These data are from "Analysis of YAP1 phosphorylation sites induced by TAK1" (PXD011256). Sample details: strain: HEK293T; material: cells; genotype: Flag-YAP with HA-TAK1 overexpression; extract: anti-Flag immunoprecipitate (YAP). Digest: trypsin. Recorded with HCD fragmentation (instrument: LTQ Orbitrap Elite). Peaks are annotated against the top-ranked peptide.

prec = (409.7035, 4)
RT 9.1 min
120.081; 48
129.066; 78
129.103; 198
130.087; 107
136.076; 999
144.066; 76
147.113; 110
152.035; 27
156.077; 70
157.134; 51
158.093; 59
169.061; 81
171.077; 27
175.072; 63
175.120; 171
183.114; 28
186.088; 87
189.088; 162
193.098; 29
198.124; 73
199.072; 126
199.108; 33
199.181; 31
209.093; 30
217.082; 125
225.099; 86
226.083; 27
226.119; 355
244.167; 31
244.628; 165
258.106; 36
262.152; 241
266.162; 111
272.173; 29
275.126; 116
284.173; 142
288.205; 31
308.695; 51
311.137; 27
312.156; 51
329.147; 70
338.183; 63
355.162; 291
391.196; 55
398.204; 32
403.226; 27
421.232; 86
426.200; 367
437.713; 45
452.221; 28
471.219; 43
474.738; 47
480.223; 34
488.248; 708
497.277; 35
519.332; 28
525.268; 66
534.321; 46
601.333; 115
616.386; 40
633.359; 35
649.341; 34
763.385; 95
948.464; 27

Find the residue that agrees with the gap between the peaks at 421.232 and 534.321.
They sit 113.089 apart, and that matches leucine or isoleucine (L/I) (residue mass 113.084).

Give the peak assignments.
mz,ion
147.113,y(1)
284.173,y(2)
421.232,y(3)
534.321,y(4)
649.341,y(5)
763.385,y(6)
948.464,y(8)
474.738,y(8) 2+
226.119,b(2)
355.162,b(3)
426.200,b(4)
525.268,b(5)
129.103,y(1)-H2O
130.087,y(1)-NH3
266.162,y(2)-H2O
437.713,y(7)-NH3 2+
209.093,b(2)-NH3
198.124,a(2)
398.204,a(4)
497.277,a(5)
158.093,int(GQ-CO)
186.088,int(GQ)
275.126,int(HH)
311.137,int(QEA-H2O)
329.147,int(QEA)
391.196,int(AVYG)
471.219,int(QNDI)
480.223,int(NDIH)
136.076,Imm-Y

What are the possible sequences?
PQEAVYGQNDIHHK, confident, 99%